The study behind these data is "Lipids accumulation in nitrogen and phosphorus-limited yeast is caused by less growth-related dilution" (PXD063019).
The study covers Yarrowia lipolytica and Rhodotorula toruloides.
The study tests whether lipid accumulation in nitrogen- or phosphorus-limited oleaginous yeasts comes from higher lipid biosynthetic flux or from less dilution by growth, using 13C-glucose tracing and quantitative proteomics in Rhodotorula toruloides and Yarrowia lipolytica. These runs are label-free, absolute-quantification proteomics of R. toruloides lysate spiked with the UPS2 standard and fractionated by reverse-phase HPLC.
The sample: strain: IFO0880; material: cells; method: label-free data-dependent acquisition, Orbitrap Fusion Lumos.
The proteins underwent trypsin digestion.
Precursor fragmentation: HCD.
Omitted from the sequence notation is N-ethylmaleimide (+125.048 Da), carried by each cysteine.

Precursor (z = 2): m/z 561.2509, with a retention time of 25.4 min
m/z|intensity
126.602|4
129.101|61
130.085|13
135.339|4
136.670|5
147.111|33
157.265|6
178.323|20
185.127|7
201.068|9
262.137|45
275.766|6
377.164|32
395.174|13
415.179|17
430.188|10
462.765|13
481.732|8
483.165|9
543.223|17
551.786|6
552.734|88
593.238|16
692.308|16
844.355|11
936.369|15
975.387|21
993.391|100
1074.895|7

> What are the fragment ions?
y1 +K = 147.11, y4 +SCM = 593.24, y5 +V = 692.31, y7 +ED = 936.37, y8 +G = 993.39, b4 = 430.19, b7 +VSC = 844.36, b8 +M = 975.39, y1-H2O = 129.10, y1-NH3 = 130.09, parent-NH3^2 = 552.73

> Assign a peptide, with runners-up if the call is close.
KGEDVSCMK (confidence 99%)

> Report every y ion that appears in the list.
y1, y4, y5, y7 and y8.

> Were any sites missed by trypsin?
Total missed: 1 (after K1).

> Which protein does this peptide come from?
BY PROTMAP: gi|647398297|emb|CDR42071.1| RHTO0S06e09450g1_1 [Rhodosporidium toruloides] (FGENESH: predicted gene_3.560, A0A0K3CBI4, Rhodotorula toruloides), residues 444 to 452 (not unique: other genes encoding it, 2).

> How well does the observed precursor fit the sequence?
Since the calculated m/z is 561.2519, the error works out to -1.8 ppm.